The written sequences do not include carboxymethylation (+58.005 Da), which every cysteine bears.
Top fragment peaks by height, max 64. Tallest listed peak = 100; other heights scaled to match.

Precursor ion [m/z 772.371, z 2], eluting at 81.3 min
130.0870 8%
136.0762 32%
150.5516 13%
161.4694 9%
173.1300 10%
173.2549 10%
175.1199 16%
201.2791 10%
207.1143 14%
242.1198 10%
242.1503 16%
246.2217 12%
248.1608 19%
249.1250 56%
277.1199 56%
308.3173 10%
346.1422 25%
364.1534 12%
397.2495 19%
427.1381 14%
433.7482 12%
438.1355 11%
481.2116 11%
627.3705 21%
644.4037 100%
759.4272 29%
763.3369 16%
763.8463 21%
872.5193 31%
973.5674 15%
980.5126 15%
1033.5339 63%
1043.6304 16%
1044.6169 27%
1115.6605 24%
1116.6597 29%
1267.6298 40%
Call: FESFCLDPSLVTK
Conf.: 0.99
Elemental formula: C70H106N14O23S
Calculated monoisotopic mass: 1542.7276 Da
Bonds covered: 7 of 12
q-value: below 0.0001
Source protein: Signal recognition particle subunit SRP68 (Srp68, Q8BMA6)
Location: 556-568
Precursor neutral mass: 1542.727 Da
Stretches of unproven order: F1-E2, P8-V11, T12-K13
Assignments: 130.0870 y1-NH3; 248.1608 y2; 249.1250 a2; 277.1199 b2; 346.1422 b3-H2O; 364.1534 b3; 397.2495 PSLV internal; 627.3705 y6-NH3; 644.4037 y6; 759.4272 y7; 872.5193 y8; 1033.5339 y9; 1267.6298 y11

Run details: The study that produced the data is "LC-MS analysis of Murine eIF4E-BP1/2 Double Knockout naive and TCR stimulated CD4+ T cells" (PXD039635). The sample under study is from Mus musculus. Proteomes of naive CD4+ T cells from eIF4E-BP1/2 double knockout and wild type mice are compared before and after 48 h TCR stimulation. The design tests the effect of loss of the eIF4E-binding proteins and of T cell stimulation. Sample conditions: material: CD4+ T cells. Enzyme: trypsin. Acquisition instrument: Orbitrap Fusion.